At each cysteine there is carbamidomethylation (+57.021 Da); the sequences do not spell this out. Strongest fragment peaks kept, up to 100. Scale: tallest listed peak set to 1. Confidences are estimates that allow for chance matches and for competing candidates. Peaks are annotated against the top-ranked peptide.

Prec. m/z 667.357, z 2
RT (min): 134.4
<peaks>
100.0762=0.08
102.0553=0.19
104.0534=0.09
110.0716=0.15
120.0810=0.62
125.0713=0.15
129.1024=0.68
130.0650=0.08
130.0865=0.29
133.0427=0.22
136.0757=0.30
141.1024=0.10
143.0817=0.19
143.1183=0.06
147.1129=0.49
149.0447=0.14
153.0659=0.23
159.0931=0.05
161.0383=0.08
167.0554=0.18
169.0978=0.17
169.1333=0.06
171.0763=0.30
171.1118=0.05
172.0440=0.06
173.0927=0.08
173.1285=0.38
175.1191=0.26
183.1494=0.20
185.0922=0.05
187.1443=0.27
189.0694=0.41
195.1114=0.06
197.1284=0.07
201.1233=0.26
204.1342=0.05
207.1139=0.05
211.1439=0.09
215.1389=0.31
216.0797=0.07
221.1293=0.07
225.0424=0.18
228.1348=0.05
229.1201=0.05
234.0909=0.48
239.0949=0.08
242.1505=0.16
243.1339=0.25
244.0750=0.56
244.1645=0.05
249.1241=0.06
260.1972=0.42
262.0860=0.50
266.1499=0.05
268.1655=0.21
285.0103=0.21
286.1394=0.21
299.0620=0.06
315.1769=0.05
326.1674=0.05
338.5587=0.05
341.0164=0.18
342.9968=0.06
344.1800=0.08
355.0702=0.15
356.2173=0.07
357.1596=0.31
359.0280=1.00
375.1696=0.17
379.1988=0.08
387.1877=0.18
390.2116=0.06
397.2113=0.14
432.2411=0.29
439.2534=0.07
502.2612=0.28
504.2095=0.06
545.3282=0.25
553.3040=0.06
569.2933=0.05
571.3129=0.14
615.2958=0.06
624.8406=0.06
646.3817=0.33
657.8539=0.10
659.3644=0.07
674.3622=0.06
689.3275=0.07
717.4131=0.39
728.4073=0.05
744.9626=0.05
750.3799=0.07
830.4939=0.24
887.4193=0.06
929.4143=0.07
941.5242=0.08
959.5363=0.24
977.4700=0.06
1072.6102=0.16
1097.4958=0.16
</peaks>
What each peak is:
147.1129 → y1
260.1972 → y2
432.2411 → y4
545.3282 → y5
646.3817 → y6
717.4131 → y7
830.4939 → y8
959.5363 → y9
1072.6102 → y10
262.0860 → b2
375.1696 → b3
504.2095 → b4
129.1024 → y1-H2O
130.0865 → y1-NH3
315.1769 → y6-NH3^2
941.5242 → y9-H2O
244.0750 → b2-H2O
357.1596 → b3-H2O
133.0427 → a1
234.0909 → a2
286.1394 → internal LGD
344.1800 → internal TLE
356.2173 → internal LEL
387.1877 → internal TLGD
102.0553 → imm E
Sequence: CTLELATLGDLK (confidence 99%)
PTMs: only the fixed ones; Formula: C57H100N14O20S; Monoisotopic mass: 1332.6959 Da; Intensity explained: 40%; Backbone bonds with an ion: 9 of 11

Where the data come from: The material is from Homo sapiens. Recorded for this sample: material: primary fibroblasts; treatment: interleukin 1-beta; extract: cytoplasmic fraction; method: Q Exactive, data-dependent, label-free. Fragmentation = HCD.